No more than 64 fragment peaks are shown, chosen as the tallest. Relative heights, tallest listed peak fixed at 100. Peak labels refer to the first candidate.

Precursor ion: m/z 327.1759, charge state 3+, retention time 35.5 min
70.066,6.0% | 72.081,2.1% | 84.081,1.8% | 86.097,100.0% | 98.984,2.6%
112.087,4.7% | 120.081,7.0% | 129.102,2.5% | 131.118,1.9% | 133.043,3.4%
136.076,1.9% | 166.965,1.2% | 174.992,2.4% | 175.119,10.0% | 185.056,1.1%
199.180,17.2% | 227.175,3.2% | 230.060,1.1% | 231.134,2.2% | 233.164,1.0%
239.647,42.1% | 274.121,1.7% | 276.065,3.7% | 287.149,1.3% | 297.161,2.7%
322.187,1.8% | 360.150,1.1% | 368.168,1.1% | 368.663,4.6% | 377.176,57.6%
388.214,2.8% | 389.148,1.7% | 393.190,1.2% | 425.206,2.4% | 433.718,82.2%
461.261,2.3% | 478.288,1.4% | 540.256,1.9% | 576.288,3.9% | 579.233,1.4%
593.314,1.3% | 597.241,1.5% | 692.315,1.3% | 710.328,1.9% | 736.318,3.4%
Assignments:
ion	m/z
y1+	175.12
y3+	478.29
y3++	239.65
y4+	593.31
y4++	297.16
y5++	377.18
y6++	433.72
b2+	227.18
y3-NH3+	461.26
y3-NH3++	231.13
y4-NH3+	576.29
y5-NH3+	736.32
y5-H2O++	368.17
y5-NH3++	368.66
y6-NH3++	425.21
a2+	199.18
int. LC[Carbamidomethyl]	274.12
int. C[Carbamidomethyl]D	276.07
int. LC[Carbamidomethyl]D	389.15
int. C[Carbamidomethyl]DFR	579.23
imm. L/I	86.10
imm. R-NH3	112.09
imm. F	120.08
imm. C(cam)	133.04
Potential peptides: {"LLC[Carbamidomethyl]DFRR": 0.99}
Mods: carbamidomethylation on C3 | Molecular formula: C42H70N14O11S | Precursor error: -1.1 ppm | Backbone bonds with an ion: 5 of 6 | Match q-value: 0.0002 | Protein: Exosome complex component MTR3 (EXOSC6, Q5RKV6) | Residues: 96-102 | Taxon: Homo sapiens

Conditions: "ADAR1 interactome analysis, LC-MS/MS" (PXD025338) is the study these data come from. The sample derives from Homo sapiens. Sample conditions: strain: HEK-293T; material: cells. Digestion: trypsin. Data were collected with HCD fragmentation on Q Exactive.